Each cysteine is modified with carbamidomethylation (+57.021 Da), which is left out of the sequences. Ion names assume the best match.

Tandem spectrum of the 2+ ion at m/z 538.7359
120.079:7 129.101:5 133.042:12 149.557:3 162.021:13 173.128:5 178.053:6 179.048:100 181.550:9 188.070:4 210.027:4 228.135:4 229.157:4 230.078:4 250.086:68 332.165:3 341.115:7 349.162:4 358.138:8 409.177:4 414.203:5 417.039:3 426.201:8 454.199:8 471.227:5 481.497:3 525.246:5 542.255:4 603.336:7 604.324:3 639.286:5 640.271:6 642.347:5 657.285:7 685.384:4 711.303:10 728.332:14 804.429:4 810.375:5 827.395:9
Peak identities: 179.048 is y1, 250.086 is y2, 358.138 is b3, 471.227 is b4, 542.255 is b5, 657.285 is b6, 728.332 is b7, 827.395 is b8, 341.115 is b3-NH3, 454.199 is b4-NH3, 711.303 is b7-NH3, 810.375 is b8-NH3, 228.135 is int. NI, 230.078 is int. DN, 414.203 is int. DNIA, 133.042 is immonium C(cam)
Peptide: QDNIADAVAC 0.99
Molecular formula: C42H69N13O18S
Calculated mass: 1075.4604 Da
Precursor mass error: -2.9 ppm
Matched intensity: 68%
Species: Homo sapiens
Order taken from the database: Q1-N3

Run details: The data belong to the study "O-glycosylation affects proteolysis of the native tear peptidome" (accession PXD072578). Sample source (organism): Homo sapiens. Recorded for this sample: material: tear fluid; extract: endogenous peptides (10 kDa filtrate). Measurement was carried out with no protease digestion. The instrument in this experiment was Orbitrap Eclipse; ions were fragmented by HCD.